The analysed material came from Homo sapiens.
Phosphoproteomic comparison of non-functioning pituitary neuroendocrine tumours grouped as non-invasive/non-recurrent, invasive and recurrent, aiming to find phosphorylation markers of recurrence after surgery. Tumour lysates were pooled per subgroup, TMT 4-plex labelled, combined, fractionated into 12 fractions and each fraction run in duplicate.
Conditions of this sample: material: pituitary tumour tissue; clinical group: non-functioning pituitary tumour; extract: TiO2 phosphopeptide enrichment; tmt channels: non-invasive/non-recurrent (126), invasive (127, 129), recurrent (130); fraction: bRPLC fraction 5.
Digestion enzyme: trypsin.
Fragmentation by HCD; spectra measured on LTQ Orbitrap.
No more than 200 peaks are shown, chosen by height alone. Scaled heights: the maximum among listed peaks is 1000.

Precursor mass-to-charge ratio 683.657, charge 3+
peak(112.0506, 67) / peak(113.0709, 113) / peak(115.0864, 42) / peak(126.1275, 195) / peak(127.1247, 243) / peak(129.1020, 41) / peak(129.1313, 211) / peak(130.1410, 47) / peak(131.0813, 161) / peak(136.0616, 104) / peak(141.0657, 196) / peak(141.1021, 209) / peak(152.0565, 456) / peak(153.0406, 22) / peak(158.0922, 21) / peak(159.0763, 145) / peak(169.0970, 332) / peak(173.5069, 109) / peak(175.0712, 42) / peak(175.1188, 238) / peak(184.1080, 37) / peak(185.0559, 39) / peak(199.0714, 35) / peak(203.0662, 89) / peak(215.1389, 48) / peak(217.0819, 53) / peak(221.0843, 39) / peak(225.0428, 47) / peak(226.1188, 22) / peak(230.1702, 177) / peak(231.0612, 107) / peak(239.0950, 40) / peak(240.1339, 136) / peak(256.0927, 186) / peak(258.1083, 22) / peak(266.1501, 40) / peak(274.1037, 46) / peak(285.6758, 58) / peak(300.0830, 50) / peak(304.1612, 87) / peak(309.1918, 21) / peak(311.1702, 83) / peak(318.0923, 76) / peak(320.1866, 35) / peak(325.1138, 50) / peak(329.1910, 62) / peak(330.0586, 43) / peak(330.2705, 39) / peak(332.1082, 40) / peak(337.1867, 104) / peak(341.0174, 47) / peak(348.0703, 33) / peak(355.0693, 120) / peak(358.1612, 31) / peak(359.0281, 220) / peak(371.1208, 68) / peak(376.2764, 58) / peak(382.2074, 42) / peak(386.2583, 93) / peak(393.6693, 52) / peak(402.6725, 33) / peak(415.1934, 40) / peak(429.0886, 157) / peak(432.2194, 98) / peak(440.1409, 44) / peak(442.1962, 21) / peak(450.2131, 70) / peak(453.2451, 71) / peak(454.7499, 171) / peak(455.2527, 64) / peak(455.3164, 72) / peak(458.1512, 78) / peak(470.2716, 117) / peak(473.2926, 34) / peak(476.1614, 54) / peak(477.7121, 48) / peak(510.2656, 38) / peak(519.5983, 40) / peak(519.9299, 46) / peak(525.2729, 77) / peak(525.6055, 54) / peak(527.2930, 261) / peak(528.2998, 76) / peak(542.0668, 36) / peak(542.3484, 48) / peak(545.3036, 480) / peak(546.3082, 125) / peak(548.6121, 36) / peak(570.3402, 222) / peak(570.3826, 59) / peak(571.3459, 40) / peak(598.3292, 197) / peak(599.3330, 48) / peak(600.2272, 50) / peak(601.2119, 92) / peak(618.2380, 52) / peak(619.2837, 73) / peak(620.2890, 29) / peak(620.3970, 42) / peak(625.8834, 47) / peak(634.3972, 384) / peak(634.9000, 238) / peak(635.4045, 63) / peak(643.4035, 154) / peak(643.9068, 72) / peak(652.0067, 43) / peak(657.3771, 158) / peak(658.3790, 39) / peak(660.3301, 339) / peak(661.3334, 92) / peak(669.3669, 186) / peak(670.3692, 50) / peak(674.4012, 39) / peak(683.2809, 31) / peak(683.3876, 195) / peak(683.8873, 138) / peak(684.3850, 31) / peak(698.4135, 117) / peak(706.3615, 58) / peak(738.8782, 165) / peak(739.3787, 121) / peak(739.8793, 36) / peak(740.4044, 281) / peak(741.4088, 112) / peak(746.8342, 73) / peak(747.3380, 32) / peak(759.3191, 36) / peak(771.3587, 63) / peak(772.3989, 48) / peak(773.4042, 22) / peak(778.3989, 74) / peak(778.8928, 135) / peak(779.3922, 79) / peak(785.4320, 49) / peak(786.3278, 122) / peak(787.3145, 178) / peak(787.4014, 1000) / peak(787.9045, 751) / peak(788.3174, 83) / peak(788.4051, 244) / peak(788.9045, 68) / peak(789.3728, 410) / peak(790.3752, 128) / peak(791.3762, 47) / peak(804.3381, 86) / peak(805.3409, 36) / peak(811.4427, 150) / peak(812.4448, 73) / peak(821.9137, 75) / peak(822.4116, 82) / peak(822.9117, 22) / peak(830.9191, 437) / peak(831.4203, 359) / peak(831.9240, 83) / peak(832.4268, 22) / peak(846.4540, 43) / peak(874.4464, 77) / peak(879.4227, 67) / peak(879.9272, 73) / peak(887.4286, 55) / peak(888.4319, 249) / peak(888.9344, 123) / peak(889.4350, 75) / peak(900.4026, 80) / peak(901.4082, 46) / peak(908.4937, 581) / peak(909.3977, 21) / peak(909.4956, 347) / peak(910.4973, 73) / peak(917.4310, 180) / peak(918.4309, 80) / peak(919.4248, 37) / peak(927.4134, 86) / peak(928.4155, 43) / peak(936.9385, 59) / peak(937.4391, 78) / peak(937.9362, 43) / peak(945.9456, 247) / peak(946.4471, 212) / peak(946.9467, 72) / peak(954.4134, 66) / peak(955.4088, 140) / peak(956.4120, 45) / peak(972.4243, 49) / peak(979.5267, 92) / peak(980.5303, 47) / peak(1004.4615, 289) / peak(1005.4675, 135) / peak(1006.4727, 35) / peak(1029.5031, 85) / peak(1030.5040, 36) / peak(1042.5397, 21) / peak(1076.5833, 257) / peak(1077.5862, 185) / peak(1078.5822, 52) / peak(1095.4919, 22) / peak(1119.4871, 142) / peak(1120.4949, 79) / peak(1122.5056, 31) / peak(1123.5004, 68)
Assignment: GTDDSPK[+229.1629]DSQEDLQER, high
Mods: a TMT 6/10/11-plex tag on K7
Formula: C79[13C]4H134N23[15N]O36
Theoretical neutral mass: 2047.9497 Da
Bonds covered: 14 of 15
Observed mass: 2047.949 Da
Peak identities:
ion	m/z
reporter ion	126.13
reporter ion	127.12
reporter ion	129.13
reporter ion	130.14
b2-H2O	141.07
y1-NH3	158.09
b2	159.08
int(DS-CO)	175.07
y1	175.12
int(DS-H2O)	185.06
int(TD-H2O)	199.07
int(DS)	203.07
int(TD)	217.08
whole tag	230.17
int(DD)	231.06
b3-H2O	256.09
int(QE)	258.11
b3	274.10
int(DDS-H2O)	300.08
y2	304.16
int(DDS)	318.09
int(TDD)	332.11
int(EDL)	358.16
b4-H2O	371.12
y3-NH3	415.19
y3	432.22
y7-H2O²⁺	450.21
int(PK[+229.1629])	455.32
b5-H2O	458.15
int(K[+229.1629]D)	473.29
b5	476.16
y4-H2O	527.29
y4-H2O+i	528.30
int(SPK[+229.1629])	542.35
y4	545.30
y4+i	546.31
int(PK[+229.1629]D)	570.34
int(PK[+229.1629]D)+i	571.35
int(DSPK[+229.1629])	657.38
int(DSPK[+229.1629])+i	658.38
y5	660.33
y5+i	661.33
y10²⁺	738.88
y10²⁺+i	739.38
y10²⁺+2i	739.88
y6-H2O	771.36
y11-H2O²⁺	778.40
y11-NH3²⁺	778.89
y11-NH3²⁺+i	779.39
int(PK[+229.1629]DSQ)	785.43
y11²⁺	787.40
y11²⁺+i	787.90
y11²⁺+2i	788.41
y11²⁺+3i	788.90
y6	789.37
y6+i	790.38
y6+2i	791.38
y12-H2O²⁺	821.91
y12-H2O²⁺+i	822.41
y12-H2O²⁺+2i	822.91
y12²⁺	830.92
y12²⁺+i	831.42
y12²⁺+2i	831.92
y12²⁺+3i	832.43
y13-H2O²⁺	879.42
y13-H2O²⁺+i	879.93
y13²⁺	888.43
y13²⁺+i	888.93
y13²⁺+2i	889.44
y7-NH3	900.40
y7-NH3+i	901.41
y7	917.43
y7+i	918.43
y14-H2O²⁺	936.94
y14-NH3²⁺	937.44
y14-NH3²⁺+i	937.94
y14²⁺	945.95
y14²⁺+i	946.45
y14²⁺+2i	946.95
y8	1004.46
y8+i	1005.47
y8+2i	1006.47
y9	1119.49
y9+i	1120.49